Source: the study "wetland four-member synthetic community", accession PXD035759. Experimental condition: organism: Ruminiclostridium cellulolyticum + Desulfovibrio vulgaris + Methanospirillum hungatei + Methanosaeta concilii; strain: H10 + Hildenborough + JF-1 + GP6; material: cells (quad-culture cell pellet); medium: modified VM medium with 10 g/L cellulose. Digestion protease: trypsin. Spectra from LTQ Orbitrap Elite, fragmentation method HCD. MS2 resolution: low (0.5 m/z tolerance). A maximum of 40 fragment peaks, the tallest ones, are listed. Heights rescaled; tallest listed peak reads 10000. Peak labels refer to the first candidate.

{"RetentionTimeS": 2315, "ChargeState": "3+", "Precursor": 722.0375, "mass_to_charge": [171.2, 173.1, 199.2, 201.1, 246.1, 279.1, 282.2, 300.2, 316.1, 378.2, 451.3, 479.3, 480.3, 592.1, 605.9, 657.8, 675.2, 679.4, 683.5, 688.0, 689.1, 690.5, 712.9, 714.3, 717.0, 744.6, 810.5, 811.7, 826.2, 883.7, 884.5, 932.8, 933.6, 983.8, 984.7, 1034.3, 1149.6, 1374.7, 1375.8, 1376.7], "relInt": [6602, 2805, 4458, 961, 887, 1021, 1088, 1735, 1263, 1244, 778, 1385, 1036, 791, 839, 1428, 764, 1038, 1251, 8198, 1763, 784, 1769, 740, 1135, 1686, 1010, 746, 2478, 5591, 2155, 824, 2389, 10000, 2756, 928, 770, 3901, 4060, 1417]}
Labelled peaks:
171.2,a2
199.2,b2
246.1,y2
282.2,b3-H2O
300.2,b3
688.0,y11++
744.6,y12++
826.2,y13++
883.7,y14++
932.8,y15++
983.8,y16++
1034.3,y8
1149.6,y9
1374.7,y11
1375.8,y11 iso1
ID: VVTVDYIPKDNNYYYAVK
Certainty: very strong, 99%
Competing matches: none in contention
PTMs: none; Formula: C102H150N22O30; Explained intensity: 62%; Cleavages seen: 9 of 17; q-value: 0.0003; Protein: DUF4340 domain-containing protein (Ccel_0298, B8I5A5); Position in protein: 420-437; Species: Ruminiclostridium cellulolyticum; Neutral mass: 2163.091 Da; Order not shown by the fragments: P8-K9, N11-A16, V17-K18